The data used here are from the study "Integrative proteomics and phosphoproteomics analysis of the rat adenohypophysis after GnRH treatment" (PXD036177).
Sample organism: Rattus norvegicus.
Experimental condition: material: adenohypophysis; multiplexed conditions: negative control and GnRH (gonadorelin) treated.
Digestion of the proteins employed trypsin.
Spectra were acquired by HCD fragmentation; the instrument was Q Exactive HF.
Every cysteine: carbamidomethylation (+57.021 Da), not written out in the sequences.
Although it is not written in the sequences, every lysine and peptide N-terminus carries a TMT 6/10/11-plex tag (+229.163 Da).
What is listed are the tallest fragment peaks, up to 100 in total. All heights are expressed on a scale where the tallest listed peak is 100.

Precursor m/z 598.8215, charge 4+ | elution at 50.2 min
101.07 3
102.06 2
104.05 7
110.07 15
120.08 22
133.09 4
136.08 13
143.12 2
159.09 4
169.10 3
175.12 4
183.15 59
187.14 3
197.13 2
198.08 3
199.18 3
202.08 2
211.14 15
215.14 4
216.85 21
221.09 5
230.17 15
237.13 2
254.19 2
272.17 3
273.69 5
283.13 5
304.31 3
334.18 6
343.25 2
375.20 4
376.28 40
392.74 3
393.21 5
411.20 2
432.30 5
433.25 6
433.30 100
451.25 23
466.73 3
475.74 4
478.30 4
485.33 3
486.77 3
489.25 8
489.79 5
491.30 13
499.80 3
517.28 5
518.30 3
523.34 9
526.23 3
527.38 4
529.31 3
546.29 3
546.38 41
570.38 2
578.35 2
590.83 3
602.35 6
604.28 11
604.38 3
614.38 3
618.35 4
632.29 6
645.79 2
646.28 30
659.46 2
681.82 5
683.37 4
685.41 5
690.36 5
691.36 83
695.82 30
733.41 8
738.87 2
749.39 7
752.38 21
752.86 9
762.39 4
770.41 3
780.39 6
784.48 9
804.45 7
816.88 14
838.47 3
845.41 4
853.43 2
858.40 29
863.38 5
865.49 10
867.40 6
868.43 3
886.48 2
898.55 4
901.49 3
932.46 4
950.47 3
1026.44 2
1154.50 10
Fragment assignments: {"376.28": "y1 +K", "433.30": "y2 +G", "546.38": "y3 +I", "273.69": "y3 2+", "659.46": "y4 +L", "489.25": "b3 +GSN[+0.9840]", "604.28": "b4 +D", "863.38": "b6 +MQ", "1026.44": "b7 +Y", "1154.50": "b8 +Q", "646.28": "b9 2+ +H", "695.82": "b10 2+ +V", "816.88": "b12 2+ +IE", "867.40": "b13 2+ +T", "886.48": "y13-NH3 2+", "858.40": "b13-H2O 2+", "187.14": "internal TL-CO", "197.13": "internal TL-H2O", "215.14": "internal TL", "237.13": "internal HV", "101.07": "immonium Q", "102.06": "immonium E", "104.05": "immonium M", "110.07": "immonium H", "136.08": "immonium Y", "230.17": "whole tag"}
First choice: GSN[+0.9840]DMQYQHVIETLIGK
Probability correct: 95%
Modifications: deamidation on N3 | Elemental formula: C99[13C]8H172N24[15N]2O33S | Explained intensity: 43% | Backbone bonds with an ion: 12 of 16 | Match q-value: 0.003 | Source protein: T-complex protein 1 subunit epsilon (Cct5, Q68FQ0) | Taxon: Rattus norvegicus